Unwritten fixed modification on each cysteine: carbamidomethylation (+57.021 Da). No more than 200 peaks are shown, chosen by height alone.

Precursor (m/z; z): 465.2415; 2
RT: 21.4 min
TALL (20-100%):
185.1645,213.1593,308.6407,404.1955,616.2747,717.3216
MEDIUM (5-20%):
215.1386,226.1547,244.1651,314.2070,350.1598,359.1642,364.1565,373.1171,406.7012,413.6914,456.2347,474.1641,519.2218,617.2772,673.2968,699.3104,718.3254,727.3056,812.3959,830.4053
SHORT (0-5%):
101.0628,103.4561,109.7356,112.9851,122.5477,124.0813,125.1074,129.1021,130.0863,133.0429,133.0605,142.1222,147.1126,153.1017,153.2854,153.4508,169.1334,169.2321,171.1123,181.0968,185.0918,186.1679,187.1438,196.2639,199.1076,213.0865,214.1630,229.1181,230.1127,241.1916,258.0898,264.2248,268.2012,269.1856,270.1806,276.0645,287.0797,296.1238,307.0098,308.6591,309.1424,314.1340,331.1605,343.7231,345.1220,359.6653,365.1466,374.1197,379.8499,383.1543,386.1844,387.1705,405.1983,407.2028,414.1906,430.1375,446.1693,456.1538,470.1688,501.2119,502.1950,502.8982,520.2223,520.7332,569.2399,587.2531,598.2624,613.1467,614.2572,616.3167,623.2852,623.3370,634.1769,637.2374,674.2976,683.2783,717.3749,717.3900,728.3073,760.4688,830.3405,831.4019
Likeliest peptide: VLTPDCPK, probability 99%
Modifications: only the fixed ones | Elemental formula: C40H68N10O13S | Calculated mass: 928.4688 Da | Precursor mass error: -0.4 ppm | Backbone bonds with an ion: 7 of 7 | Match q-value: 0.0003 | Observed mass: 928.468 Da | Order taken from the database: none
Labelled peaks: {"129.1021": "y1-H2O", "130.0863": "y1-NH3", "133.0429": "imm(C(cam))", "147.1126": "y1", "171.1123": "internal-TP-CO", "181.0968": "internal-TP-H2O", "185.0918": "internal-PD-CO", "185.1645": "a2", "186.1679": "a2 iso1", "187.1438": "internal-LT-CO", "199.1076": "internal-TP", "213.0865": "internal-PD", "213.1593": "b2", "214.1630": "b2 iso1", "215.1386": "internal-LT", "226.1547": "y2-H2O", "244.1651": "y2", "258.0898": "internal-CP", "276.0645": "internal-DC", "296.1238": "internal-TPD-H2O", "308.6407": "y5²⁺", "309.1424": "y5²⁺ iso1", "314.1340": "internal-TPD", "314.2070": "b3", "350.1598": "y6-H2O²⁺", "359.1642": "y6²⁺", "359.6653": "y6²⁺ iso1", "373.1171": "internal-PDC", "374.1197": "internal-PDC iso1", "386.1844": "y3-H2O", "387.1705": "y3-NH3", "404.1955": "y3", "405.1983": "y3 iso1", "406.7012": "y7-H2O²⁺", "407.2028": "y7-H2O²⁺ iso1", "456.2347": "prec-H2O²⁺", "470.1688": "internal-PDCP", "474.1641": "internal-TPDC", "501.2119": "y4-H2O", "502.1950": "y4-NH3", "519.2218": "y4", "520.2223": "y4 iso1", "598.2624": "y5-H2O", "616.2747": "y5", "617.2772": "y5 iso1", "699.3104": "y6-H2O", "717.3216": "y6", "718.3254": "y6 iso1", "812.3959": "y7-H2O", "830.4053": "y7", "831.4019": "y7 iso1"}

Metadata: The sample was obtained from Sus scrofa domesticus. Proteins were subjected to digestion with trypsin. The peptide ions were fragmented by HCD; the mass spectrometer was Q Exactive Plus.